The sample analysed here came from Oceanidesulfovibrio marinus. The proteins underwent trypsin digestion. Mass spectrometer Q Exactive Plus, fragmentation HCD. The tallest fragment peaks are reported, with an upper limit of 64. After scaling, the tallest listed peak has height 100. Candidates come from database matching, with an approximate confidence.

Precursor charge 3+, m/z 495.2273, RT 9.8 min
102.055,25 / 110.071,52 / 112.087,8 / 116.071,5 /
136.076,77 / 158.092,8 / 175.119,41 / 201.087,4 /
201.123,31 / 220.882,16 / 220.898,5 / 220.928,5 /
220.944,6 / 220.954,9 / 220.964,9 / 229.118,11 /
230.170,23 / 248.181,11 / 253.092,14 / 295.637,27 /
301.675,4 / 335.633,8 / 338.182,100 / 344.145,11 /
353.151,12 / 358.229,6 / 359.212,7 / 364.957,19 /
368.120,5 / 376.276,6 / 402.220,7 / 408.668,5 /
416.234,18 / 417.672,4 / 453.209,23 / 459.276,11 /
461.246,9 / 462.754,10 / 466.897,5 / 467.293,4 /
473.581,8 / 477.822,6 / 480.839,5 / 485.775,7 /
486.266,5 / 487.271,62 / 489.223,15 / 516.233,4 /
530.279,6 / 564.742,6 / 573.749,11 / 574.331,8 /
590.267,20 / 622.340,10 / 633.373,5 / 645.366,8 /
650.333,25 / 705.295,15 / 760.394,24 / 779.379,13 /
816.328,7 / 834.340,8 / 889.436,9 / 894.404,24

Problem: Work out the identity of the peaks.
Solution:
* 175.119 = y1
* 338.182 = y2
* 453.209 = y3
* 590.267 = y4
* 295.637 = y4^2
* 705.295 = y5
* 353.151 = y5^2
* 834.340 = y6
* 417.672 = y6^2
* 359.212 = b1
* 416.234 = b2
* 487.271 = b3
* 650.333 = b4
* 779.379 = b5
* 894.404 = b6
* 516.233 = b7^2
* 573.749 = b8^2
* 158.092 = y1-NH3
* 344.145 = y5-H2O^2
* 816.328 = y6-H2O
* 408.668 = y6-H2O^2
* 564.742 = b8-H2O^2
* 459.276 = a3
* 622.340 = a4
* 489.223 = parent-H2O^3
* 253.092 = internal-DH
* 368.120 = internal-DHD
* 102.055 = imm. E
* 110.071 = imm. H
* 112.087 = imm. R-NH3
* 136.076 = imm. Y
* 230.170 = intact tag

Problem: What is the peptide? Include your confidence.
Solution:
1. [TMT6plex]-EGAYEDHDYR	confident